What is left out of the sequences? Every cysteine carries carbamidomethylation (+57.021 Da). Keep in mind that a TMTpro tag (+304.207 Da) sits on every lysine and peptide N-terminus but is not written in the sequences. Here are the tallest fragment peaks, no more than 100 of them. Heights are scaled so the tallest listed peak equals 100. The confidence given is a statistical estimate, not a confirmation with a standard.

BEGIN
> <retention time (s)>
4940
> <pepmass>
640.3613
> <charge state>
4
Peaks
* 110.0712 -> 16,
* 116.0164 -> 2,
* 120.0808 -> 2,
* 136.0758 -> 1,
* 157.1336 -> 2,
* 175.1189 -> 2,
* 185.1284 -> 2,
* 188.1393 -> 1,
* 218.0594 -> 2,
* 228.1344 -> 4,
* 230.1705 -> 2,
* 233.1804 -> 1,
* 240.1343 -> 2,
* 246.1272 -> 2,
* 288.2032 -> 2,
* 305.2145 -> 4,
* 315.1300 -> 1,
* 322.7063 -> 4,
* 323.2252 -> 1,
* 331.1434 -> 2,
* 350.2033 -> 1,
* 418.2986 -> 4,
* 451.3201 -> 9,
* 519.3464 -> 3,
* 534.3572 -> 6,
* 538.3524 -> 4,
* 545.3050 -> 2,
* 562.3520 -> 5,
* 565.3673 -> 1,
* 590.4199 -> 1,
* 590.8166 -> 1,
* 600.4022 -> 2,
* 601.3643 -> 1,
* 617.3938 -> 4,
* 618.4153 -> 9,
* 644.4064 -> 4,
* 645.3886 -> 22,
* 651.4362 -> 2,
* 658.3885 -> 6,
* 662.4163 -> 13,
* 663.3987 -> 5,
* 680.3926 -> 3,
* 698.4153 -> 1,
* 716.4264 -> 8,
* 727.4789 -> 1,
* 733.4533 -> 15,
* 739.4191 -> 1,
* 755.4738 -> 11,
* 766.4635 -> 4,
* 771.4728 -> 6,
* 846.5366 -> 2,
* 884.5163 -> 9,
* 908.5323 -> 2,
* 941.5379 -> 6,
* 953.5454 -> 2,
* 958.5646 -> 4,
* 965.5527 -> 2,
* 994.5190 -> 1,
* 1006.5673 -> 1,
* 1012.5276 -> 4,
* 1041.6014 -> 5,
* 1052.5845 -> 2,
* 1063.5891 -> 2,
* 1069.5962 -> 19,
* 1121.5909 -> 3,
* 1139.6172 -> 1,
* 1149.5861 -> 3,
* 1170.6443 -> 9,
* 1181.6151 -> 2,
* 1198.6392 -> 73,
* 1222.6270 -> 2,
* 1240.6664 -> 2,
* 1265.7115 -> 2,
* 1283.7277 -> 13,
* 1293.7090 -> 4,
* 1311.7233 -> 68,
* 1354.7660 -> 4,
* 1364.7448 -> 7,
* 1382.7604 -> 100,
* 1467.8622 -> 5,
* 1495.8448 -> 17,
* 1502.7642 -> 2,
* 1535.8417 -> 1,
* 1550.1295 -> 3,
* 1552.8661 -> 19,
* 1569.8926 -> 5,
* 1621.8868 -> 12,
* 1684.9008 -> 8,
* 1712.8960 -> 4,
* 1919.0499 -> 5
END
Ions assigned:
imm H	110.07
int LA-CO	157.13
int LA	185.13
int GC	218.06
whole tag	305.21
int EGQ	315.13
y_3-H2O²⁺	322.71
int LGC	331.14
b_1	418.30
y_1	451.32
b_2	519.35
y_2	534.36
a_3	590.42
b_8-H2O²⁺	590.82
b_3-H2O	600.40
b_3	618.42
y_3-H2O	644.41
y_3-NH3	645.39
y_3	662.42
y_4-NH3	716.43
a_4	727.48
y_4	733.45
b_11-H2O²⁺	739.42
b_4	755.47
y_5	846.54
b_5	884.52
b_6	941.54
y_6	1006.57
a_7	1041.60
y_7	1063.59
b_7	1069.60
a_8	1170.64
b_8-NH3	1181.62
b_8	1198.64
a_9	1283.73
b_9-H2O	1293.71
b_9	1311.72
a_10	1354.77
b_10-H2O	1364.74
b_10	1382.76
b_11	1495.84
b_12-NH3	1535.84
b_12	1552.87
a_13	1684.90
b_13	1712.90
Possible identities:
* LTVHEGQELALGCLAQT[Dehydrated]K (highly likely)
Modified residues: dehydration on T17; Molecular formula: C100[13C]14H190N26[15N]4O33S; Precursor mass error: -0.9 ppm; Share of listed intensity explained: 79%; Species: Rattus norvegicus; Precursor neutral mass: 2557.416 Da; Order not shown by the fragments: none

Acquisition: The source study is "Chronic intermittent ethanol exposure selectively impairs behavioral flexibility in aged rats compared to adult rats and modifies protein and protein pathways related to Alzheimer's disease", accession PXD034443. Origin (species): Rattus norvegicus. Recorded for this sample: material: hippocampus; time: young adult (8 weeks old at start); tmt mix: ethanol gavage and water gavage rats; fraction: 6. The digestion used trypsin. Acquired on Q Exactive HF.